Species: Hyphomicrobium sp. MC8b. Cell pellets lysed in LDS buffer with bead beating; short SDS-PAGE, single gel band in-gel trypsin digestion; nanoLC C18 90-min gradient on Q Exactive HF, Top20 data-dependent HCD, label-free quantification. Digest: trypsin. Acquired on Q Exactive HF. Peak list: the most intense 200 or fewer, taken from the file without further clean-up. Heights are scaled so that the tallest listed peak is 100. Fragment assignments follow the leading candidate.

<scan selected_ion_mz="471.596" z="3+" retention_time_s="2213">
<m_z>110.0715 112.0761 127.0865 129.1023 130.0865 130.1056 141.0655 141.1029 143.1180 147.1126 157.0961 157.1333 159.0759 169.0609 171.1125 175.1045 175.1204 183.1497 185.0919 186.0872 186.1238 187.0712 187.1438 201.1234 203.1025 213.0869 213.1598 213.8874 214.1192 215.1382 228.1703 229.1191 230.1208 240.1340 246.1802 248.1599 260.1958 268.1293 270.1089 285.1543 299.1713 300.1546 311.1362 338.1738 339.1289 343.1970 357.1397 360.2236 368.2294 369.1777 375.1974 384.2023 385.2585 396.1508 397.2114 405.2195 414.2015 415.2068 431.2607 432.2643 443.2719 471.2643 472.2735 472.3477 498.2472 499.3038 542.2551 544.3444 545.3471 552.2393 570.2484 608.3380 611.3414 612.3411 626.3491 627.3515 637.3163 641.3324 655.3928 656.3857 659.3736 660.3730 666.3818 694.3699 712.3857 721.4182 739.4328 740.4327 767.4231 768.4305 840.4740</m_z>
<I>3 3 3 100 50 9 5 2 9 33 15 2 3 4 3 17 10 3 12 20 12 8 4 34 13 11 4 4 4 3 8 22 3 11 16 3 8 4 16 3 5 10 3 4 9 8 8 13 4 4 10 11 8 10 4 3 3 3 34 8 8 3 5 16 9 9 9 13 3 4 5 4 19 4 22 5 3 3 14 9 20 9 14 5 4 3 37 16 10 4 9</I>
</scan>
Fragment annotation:
ion	m/z
y1	147.1126
y2	246.1802
y3	360.2236
y4	431.2607
y5	544.3444
y6	659.3736
b2	228.1703
y1-18	129.1023
y1-17	130.0865
y3-17	343.1970
b5-18^2	240.1340
int(PDG)	270.1089
int(ANV)	285.1543
int(LAN)	299.1713
int(DLA)	300.1546
int(PDGS)	357.1397
y1-18 iso1	130.1056
y4 iso1	432.2643
y5 iso1	545.3471
y6 iso1	660.3730
Best match: VKPDGSGIDLANVK (confidence 0.99)
Mods: none | Intensity explained: 40% | Cleavages seen: 7 of 13 | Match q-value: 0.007 | Neutral mass: 1411.766 Da | Residues whose order the peaks leave open: V1-K2, P3-I8